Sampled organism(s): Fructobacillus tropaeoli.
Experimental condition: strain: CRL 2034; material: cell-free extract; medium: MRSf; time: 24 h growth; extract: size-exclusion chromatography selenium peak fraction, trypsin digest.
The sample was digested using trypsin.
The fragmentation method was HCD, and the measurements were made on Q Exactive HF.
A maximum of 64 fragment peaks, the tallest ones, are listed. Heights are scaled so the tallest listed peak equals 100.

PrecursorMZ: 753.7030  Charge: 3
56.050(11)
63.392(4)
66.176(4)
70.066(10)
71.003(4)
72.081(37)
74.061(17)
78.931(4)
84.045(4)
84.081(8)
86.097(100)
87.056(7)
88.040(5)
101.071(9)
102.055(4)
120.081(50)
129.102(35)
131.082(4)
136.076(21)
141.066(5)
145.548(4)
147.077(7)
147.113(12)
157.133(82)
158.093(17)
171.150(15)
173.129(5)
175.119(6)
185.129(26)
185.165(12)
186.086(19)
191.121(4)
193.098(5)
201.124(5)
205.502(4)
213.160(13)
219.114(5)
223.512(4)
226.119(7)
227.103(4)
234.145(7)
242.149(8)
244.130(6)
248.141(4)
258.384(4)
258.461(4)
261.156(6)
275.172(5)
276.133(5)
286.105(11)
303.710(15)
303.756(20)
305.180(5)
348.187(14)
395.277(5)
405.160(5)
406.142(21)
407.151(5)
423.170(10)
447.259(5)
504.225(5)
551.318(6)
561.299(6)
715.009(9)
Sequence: AIGYDKPEFGFSADSINVSNK [probable, 90%]
Chemical formula: C101H151N25O34; Calculated monoisotopic mass: 2258.0855 Da; Mass error: +0.7 ppm; Matched intensity: 61%; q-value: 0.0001; From protein: S-adenosylmethionine synthase (metK, A0ABN9YW27); Organism: Fructobacillus tropaeoli; Order taken from the database: A1-I2, Y4-I16
Peak identities: imm. L/I at 86.10 | a(2) at 157.13 | imm. F at 120.08 | imm. V at 72.08 | y(1)-H2O at 129.10 | b(2) at 185.13 | imm. Y at 136.08 | y(1)²⁺ at 74.06 | y(3) at 348.19 | y(1) at 147.11 | imm. P at 70.07 | imm. K-NH3 at 84.08 | b(3) at 242.15 | imm. N at 87.06 | y(2)-NH3 at 244.13 | y(5) at 561.30 | y(2) at 261.16 | y(4) at 447.26 | int(SI-CO) at 173.13 | int(SI) at 201.12 | imm. D at 88.04 | int(PE) at 227.10 | y(2)²⁺ at 131.08 | imm. E at 102.06 | imm. E-H2O at 84.05